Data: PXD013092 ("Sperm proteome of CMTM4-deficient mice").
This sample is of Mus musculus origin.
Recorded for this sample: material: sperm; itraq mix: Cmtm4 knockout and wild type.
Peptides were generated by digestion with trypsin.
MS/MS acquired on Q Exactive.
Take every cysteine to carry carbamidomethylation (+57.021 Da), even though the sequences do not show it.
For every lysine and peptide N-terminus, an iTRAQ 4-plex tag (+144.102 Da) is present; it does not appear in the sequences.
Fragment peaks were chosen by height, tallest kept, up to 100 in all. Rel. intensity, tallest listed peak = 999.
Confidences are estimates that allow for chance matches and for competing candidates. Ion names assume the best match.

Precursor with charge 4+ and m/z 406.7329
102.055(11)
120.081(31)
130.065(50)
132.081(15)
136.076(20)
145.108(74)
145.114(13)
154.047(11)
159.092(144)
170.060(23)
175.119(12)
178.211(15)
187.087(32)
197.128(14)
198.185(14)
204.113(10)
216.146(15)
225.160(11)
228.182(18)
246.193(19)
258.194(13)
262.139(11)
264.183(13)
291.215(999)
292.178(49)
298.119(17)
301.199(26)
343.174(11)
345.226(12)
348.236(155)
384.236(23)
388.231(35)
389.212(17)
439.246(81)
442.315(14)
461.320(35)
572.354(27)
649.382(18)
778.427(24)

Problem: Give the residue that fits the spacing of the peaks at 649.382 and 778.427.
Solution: The match is glutamate (E): gap 129.045, residue mass 129.043.

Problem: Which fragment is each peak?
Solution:
291.215	y1+
348.236	y2+
461.320	y3+
388.231	y5++
292.178	b1+
439.246	b2+
649.382	b4+
778.427	b5+
572.354	y4-NH3+
264.183	a1+
102.055	Imm-E
120.081	Imm-F
159.092	Imm-W
145.108	tag ion

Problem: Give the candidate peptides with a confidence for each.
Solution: FFPLEAWQIGK
Confidence: 0.99

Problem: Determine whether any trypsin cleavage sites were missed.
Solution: Missed sites: 0.